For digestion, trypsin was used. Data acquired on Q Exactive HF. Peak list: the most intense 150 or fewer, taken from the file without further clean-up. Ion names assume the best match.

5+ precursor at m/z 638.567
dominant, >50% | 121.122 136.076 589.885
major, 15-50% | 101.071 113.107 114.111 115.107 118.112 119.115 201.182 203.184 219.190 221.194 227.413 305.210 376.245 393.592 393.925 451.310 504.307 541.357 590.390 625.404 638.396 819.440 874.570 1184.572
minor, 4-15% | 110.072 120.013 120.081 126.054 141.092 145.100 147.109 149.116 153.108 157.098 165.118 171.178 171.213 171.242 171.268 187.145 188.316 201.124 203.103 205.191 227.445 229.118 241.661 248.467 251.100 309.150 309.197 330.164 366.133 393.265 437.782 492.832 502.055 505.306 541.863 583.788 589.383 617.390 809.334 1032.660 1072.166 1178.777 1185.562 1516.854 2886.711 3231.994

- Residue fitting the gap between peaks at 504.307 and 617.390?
  Subtraction gives 113.083, which matches the residue mass of leucine or isoleucine (L/I) (113.084).

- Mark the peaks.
  y1 = 451.310, y3++ = 492.832, y4++ = 541.357, y5 = 1178.777, y5++ = 589.885, y5+++ = 393.592, y6++ = 625.404, b1 = 376.245, b2 = 504.307, b3 = 617.390, b5 = 819.440, b8 = 1184.572, a3 = 589.383, internal TT = 203.103, internal DI = 229.118, internal YS = 251.100, internal TLD = 330.164, Imm-Q = 101.071, Imm-Y = 136.076, intact tag = 305.210, reporter = 113.107, reporter = 114.111, reporter = 115.107, reporter = 118.112, reporter = 119.115, reporter = 121.122, y5+++ isotope = 393.925, b2 isotope = 505.306, y4++ isotope = 541.863, y5++ isotope = 590.390

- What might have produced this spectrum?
  (+304.21)-AQLSDYSDIVTTLDLAPPTK(+304.21)K(+304.21)
Chance of being right: 99%
Could also be: -

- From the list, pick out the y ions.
  y1, y3, y4, y5 and y6.

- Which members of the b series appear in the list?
  b1, b2, b3, b5 and b8.